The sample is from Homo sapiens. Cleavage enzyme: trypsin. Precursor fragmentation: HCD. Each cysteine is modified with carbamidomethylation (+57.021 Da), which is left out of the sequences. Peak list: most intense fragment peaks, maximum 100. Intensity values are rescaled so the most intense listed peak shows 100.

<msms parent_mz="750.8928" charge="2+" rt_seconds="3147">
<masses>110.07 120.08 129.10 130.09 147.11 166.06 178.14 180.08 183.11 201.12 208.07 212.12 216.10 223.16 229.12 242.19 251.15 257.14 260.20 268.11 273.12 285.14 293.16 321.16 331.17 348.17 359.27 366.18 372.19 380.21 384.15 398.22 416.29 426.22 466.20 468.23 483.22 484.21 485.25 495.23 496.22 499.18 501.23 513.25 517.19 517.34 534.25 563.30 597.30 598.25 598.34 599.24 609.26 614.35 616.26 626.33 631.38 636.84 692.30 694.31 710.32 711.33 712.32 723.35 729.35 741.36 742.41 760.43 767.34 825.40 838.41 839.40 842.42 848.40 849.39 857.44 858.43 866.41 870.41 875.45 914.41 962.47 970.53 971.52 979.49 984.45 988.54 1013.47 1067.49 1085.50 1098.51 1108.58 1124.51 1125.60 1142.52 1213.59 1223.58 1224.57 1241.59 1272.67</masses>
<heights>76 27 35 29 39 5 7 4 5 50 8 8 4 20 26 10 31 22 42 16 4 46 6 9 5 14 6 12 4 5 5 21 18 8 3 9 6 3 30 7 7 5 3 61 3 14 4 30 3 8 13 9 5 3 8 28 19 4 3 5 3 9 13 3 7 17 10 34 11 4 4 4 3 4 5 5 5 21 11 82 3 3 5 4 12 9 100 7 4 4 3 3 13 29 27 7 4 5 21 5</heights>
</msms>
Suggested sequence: DLFHLDENTGVIK (confidence 0.99)
PTMs: none
Formula: C67H105N17O22
Theoretical neutral mass: 1499.7620 Da
Error: +6.0 ppm
Matched intensity: 79%
Neutral mass: 1499.771 Da
Order not fixed by the main ion series: D1-L2
Labelled peaks:
  147.11 y1
  260.20 y2
  359.27 y3
  416.29 y4
  517.34 y5
  631.38 y6
  760.43 y7
  875.45 y8
  988.54 y9
  1125.60 y10
  563.30 y10++
  1272.67 y11
  636.84 y11++
  229.12 b2
  513.25 b4
  626.33 b5
  741.36 b6
  870.41 b7
  984.45 b8
  1085.50 b9
  1142.52 b10
  1241.59 b11
  129.10 y1-H2O
  130.09 y1-NH3
  242.19 y2-H2O
  614.35 y6-NH3
  742.41 y7-H2O
  857.44 y8-H2O
  858.43 y8-NH3
  970.53 y9-H2O
  971.52 y9-NH3
  1108.58 y10-NH3
  723.35 b6-H2O
  484.21 b8-NH3++
  1067.49 b9-H2O
  534.25 b9-H2O++
  1124.51 b10-H2O
  1223.58 b11-H2O
  1224.57 b11-NH3
  201.12 a2
  485.25 a4
  598.34 a5
  1213.59 a11
  216.10 int. NT
  223.16 int. HL-CO
  251.15 int. HL
  257.14 int. FH-CO
  273.12 int. NTG
  285.14 int. FH
  366.18 int. HLD
  372.19 int. NTGV
  398.22 int. LFH
  110.07 H immonium
  120.08 F immonium